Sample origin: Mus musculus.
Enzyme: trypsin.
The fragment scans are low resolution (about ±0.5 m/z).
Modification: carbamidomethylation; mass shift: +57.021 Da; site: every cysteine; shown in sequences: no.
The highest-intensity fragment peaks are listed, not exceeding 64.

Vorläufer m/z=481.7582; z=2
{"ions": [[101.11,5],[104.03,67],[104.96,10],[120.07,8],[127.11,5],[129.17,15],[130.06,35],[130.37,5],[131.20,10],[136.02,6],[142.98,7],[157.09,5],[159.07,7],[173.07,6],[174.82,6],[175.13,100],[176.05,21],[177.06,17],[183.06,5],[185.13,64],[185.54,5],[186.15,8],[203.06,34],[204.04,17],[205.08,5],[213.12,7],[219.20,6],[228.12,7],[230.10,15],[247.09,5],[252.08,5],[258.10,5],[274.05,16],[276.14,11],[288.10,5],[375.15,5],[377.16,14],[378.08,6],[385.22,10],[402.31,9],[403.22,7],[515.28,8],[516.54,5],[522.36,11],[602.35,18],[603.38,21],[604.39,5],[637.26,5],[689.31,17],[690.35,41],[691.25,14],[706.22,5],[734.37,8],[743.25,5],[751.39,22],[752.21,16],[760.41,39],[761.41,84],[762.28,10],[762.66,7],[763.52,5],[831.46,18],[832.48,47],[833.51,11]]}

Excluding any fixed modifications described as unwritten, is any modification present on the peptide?
None.

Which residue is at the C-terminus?
Arginine, symbol R.

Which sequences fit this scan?
1) MAASSLNIR (prob. 0.99)

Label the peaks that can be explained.
y1-18 = 157.09, y1 = 175.13, b2-18 = 185.13, b2 = 203.06, y4^2 = 258.10, b3 = 274.05, y2 = 288.10, y3-17 = 385.22, y3 = 402.31, y4 = 515.28, y5 = 602.35, y6 = 689.31, y7 = 760.41, y8 = 831.46

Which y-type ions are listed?
y1, y2, y3, y4, y5, y6, y7 and y8.